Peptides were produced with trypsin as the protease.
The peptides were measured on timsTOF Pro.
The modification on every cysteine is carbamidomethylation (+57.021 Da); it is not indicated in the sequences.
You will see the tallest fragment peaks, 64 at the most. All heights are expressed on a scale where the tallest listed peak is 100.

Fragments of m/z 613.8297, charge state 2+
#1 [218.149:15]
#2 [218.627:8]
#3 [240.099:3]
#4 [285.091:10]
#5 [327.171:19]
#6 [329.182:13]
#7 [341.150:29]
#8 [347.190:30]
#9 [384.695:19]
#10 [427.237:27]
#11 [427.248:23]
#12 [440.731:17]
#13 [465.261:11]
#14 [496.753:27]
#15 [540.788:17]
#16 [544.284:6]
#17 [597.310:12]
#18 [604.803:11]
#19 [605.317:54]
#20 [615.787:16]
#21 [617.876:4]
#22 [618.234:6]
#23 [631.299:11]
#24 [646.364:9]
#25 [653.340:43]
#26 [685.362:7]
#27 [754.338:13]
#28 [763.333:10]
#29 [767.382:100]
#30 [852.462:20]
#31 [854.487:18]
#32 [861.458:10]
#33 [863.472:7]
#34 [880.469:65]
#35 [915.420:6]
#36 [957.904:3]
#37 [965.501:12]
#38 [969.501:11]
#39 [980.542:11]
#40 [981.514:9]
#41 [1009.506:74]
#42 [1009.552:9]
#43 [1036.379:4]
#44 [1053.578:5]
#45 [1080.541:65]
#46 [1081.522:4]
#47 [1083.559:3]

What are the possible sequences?
RGVNPENLEAK 99%

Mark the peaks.
218.149 y2 | 347.190 y3 | 427.237 b4 | 653.340 b6 | 327.171 b6(2+) | 767.382 b7 | 880.469 b8 | 440.731 b8(2+) | 1009.506 b9 | 1080.541 b10 | 329.182 y3-H2O | 685.362 y6-H2O | 496.753 b9-NH3(2+) | 852.462 a8 | 981.514 a9 | 605.317 parent-NH3(2+)

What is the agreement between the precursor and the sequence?
The calculated m/z comes out at 613.8280, for an error of +2.7 ppm.

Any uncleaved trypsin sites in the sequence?
n = 1; after R1.